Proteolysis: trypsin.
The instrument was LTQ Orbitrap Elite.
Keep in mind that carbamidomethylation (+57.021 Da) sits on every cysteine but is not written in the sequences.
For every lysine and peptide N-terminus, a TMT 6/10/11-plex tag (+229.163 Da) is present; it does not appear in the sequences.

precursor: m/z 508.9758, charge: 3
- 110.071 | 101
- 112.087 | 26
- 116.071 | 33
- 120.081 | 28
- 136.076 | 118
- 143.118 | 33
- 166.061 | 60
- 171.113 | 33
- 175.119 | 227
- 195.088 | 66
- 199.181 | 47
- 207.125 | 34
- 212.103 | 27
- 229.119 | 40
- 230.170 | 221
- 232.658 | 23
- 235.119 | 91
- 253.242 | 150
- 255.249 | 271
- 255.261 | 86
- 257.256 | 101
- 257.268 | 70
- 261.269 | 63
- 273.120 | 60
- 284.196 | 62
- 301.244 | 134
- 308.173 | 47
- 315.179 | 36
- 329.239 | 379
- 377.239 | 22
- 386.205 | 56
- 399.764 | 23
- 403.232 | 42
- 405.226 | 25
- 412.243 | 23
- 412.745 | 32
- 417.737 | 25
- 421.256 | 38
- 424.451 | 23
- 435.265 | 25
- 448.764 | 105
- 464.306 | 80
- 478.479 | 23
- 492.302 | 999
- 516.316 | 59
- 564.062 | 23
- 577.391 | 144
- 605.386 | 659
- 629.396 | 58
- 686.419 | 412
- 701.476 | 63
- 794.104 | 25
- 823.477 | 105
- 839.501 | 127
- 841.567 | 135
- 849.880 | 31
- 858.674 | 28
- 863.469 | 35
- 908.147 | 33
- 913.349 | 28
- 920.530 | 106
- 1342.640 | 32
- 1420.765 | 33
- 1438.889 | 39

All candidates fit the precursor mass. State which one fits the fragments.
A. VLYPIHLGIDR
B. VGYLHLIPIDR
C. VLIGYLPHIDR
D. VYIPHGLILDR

D fits best. The matched b and y ions number 7 for A, 3 for B, 3 for C and 13 for D.

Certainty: near certain, 99%
Fragment assignments: immonium H 110.071, immonium R-NH3 112.087, immonium Y 136.076, internal GL-CO 143.118, internal GL 171.113, y1 175.119, internal HG 195.088, internal PH-CO 207.125, internal LD 229.119, intact tag 230.170, internal PH 235.119, y2-NH3 273.120, internal GLI 284.196, a1 301.244, internal HGL 308.173, b1 329.239, y3-NH3 386.205, y3 403.232, internal IPHG 405.226, y7++ 412.243, internal HGLI 421.256, b6++ 448.764, a2 464.306, b2 492.302, y4 516.316, a3 577.391, b3 605.386, y5 629.396, y6 686.419, y7 823.477, b5 839.501, y8 920.530